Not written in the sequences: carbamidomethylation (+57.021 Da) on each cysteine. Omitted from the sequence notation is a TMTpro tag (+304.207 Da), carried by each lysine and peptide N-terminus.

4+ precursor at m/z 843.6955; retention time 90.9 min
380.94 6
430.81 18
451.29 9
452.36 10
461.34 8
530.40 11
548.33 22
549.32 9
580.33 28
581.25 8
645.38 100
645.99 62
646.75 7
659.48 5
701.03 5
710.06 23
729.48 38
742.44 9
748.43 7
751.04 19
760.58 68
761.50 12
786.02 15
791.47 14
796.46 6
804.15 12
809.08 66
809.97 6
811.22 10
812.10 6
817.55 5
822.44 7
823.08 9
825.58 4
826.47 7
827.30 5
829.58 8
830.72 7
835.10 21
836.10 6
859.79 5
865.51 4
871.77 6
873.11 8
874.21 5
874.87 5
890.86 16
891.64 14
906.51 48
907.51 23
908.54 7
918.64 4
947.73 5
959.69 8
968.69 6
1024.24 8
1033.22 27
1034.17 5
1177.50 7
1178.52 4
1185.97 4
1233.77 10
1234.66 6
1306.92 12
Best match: FQPASAPAEDCISSSTEPKPDPK
Confidence: high
Modifications: only the fixed ones
Formula: C129[13C]21H238N30[15N]6O48S
Calculated mass: 3370.7537 Da
Explained intensity: 52%
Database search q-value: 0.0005
Source protein: Cytoskeleton-associated protein 5 (CKAP5, Q14008)
Location: 1103-1125
Peaks accounted for:
m/z 380.94: y4 2+
m/z 451.29: y1
m/z 452.36: b1
m/z 530.40: y2-H2O
m/z 548.33: y2
m/z 549.32: y2 isotope
m/z 580.33: b2
m/z 581.25: b2 isotope
m/z 645.38: y6 2+ or y3-H2O
m/z 659.48: b3-H2O
m/z 710.06: y7 2+
m/z 742.44: y4-H2O
m/z 748.43: b4
m/z 760.58: y4
m/z 761.50: y4 isotope
m/z 796.46: b12 2+
m/z 804.15: y9 2+
m/z 823.08: y17 3+
m/z 890.86: y11 2+
m/z 906.51: b6
m/z 907.51: b6 isotope
m/z 947.73: y12 2+
m/z 1033.22: b17-H2O 2+
m/z 1233.77: y17 2+
m/z 1306.92: b19 2+

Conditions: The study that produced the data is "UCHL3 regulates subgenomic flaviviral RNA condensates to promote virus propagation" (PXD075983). The sample analysed here came from Homo sapiens. Experimental condition: strain: HEK293; material: streptavidin pulldown of cell lysate; extract: biotinylated proteins (BASU proximity labelling, streptavidin enrichment); mixed conditions: ZIKV sfRNA-BoxB or control RNA motif, Zika virus or mock infection. The protease used was trypsin. The fragmentation method was CID, and the measurements were made on Q Exactive HF. Fragments were measured at unit resolution, so match them within 0.5 m/z.